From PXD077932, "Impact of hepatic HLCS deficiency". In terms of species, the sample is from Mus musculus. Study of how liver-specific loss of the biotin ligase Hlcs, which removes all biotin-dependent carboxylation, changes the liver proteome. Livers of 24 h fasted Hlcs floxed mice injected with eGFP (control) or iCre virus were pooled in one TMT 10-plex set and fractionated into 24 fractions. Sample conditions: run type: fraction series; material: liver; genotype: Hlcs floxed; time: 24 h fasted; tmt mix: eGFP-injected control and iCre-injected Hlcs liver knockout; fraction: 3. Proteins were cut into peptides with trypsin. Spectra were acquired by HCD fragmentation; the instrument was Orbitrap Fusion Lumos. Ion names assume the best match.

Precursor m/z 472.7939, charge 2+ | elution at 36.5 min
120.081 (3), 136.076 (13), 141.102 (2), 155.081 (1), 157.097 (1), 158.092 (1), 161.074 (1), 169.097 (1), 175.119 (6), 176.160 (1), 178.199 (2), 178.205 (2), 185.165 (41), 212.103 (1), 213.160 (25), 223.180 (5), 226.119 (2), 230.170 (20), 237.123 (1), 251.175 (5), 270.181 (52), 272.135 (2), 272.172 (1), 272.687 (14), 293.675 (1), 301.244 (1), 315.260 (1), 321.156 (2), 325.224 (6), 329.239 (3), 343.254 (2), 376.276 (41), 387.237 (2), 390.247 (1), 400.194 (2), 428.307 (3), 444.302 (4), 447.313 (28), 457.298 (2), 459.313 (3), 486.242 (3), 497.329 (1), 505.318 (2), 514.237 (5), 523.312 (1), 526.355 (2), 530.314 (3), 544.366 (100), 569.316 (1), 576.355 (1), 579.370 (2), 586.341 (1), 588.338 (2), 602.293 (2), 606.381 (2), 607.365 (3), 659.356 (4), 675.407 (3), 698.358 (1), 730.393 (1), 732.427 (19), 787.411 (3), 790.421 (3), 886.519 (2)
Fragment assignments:
- 376.276: y1 +K(+229.16)
- 447.313: y2 +A
- 544.366: y3 +P
- 675.407: y4 +M
- 732.427: y5 +G
- 213.160: b2 +LV
- 270.181: b3 +G
- 569.316: b6 +MPA
- 526.355: y3-H2O
- 185.165: a2
- 141.102: int. PA-CO
- 157.097: int. VG
- 169.097: int. PA
- 230.170: tag ion
Peptide: LVGMPAK(+229.16) (confidence 0.95)
Precursor error: +0.5 ppm
Cleavages seen: 5 of 6
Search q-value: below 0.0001
Protein match: Stress-70 protein, mitochondrial (Hspa9, P38647)
Location: 100-106
Taxon: Mus musculus